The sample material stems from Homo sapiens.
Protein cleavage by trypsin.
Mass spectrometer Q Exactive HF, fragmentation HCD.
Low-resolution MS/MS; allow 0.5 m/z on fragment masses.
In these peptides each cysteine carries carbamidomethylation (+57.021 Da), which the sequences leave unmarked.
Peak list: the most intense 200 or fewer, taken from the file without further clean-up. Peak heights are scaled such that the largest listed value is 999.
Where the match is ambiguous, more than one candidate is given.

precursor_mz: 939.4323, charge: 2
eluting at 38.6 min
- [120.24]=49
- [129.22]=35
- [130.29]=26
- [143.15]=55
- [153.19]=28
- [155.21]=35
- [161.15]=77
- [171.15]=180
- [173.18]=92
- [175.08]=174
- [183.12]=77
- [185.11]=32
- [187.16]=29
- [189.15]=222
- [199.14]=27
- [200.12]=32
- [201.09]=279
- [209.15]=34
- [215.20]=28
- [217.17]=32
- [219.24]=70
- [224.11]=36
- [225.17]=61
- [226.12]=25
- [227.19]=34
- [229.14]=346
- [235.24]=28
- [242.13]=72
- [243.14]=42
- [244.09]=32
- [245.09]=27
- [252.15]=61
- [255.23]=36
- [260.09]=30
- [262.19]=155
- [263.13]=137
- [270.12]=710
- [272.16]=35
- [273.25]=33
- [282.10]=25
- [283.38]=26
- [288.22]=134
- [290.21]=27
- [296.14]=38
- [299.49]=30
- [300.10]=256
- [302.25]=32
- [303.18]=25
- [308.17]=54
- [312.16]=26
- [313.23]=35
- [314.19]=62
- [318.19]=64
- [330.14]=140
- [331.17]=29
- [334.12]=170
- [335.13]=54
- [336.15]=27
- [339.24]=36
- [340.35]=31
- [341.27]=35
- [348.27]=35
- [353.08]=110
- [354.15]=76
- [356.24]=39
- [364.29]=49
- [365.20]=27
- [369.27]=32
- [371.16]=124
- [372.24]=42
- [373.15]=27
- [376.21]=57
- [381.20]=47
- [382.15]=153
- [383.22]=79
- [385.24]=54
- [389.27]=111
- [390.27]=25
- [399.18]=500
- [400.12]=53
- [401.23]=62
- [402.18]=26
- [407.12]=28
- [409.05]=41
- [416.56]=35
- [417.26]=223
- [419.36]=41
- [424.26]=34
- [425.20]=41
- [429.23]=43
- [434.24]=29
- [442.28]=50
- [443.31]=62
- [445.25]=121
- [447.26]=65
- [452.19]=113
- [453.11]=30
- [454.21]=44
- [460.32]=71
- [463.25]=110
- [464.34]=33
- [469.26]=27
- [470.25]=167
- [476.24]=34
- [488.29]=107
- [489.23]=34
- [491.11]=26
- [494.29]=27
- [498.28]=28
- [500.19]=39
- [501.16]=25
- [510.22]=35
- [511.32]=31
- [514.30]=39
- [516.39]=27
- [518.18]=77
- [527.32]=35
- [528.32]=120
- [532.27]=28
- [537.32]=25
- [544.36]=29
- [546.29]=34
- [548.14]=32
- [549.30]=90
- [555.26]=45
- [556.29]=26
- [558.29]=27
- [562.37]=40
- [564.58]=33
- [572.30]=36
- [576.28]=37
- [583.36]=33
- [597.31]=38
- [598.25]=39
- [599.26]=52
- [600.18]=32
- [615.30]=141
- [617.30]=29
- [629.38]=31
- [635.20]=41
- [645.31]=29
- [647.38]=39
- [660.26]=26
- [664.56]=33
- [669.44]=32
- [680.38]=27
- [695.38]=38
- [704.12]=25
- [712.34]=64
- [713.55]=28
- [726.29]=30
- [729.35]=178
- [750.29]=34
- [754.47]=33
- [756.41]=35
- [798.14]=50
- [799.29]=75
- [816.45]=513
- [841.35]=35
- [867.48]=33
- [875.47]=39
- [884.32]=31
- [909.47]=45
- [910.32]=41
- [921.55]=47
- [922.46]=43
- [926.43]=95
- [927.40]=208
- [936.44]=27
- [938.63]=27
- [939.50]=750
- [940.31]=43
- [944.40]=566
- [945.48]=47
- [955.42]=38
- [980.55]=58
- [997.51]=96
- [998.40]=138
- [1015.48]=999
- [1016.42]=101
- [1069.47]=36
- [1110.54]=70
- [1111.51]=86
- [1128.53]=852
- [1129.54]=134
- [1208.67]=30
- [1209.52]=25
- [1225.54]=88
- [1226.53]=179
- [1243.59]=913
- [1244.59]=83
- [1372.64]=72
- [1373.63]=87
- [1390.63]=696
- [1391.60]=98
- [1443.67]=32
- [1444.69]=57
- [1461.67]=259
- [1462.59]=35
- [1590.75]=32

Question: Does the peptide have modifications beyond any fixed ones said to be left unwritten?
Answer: No modification to report.

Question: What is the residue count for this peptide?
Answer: 17 residues long.

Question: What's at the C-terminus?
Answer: Arginine [R].

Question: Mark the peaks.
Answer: 175.08 = y1, 262.19 = y2, 528.32 = y4, 615.30 = y5, 729.35 = y6, 816.45 = y7, 944.40 = y8, 1015.48 = y9, 1128.53 = y10, 1243.59 = y11, 1390.63 = y12, 1461.67 = y13, 1590.75 = y14, 189.15 = b2, 288.22 = b3, 417.26 = b4, 488.29 = b5, 750.29 = b7, 381.20 = y3-H2O, 382.15 = y3-NH3, 510.22 = y4-H2O, 597.31 = y5-H2O, 598.25 = y5-NH3, 712.34 = y6-NH3, 926.43 = y8-H2O, 927.40 = y8-NH3, 997.51 = y9-H2O, 998.40 = y9-NH3, 1110.54 = y10-H2O, 1111.51 = y10-NH3, 1225.54 = y11-H2O, 1226.53 = y11-NH3, 1372.64 = y12-H2O, 1373.63 = y12-NH3, 1443.67 = y13-H2O, 1444.69 = y13-NH3, 171.15 = b2-H2O, 270.12 = b3-H2O, 470.25 = b5-H2O, 617.30 = b6-H2O, 161.15 = a2, 389.27 = a4, 399.18 = y3 or b4-H2O, 489.23 = b5 M+1, 945.48 = y8 M+1, 1016.42 = y9 M+1, 1129.54 = y10 M+1, 1244.59 = y11 M+1, 1391.60 = y12 M+1

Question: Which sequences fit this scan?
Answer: STVEAFDLAQSNSEHSR (confidence 99%)

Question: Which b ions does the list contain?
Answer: b2, b3, b4, b5 and b7.

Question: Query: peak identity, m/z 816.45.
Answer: m/z 816.45 is due to y7, that is, the last 7 residues (SNSEHSR), charge 1+.

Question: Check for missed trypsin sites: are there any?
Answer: The peptide contains none.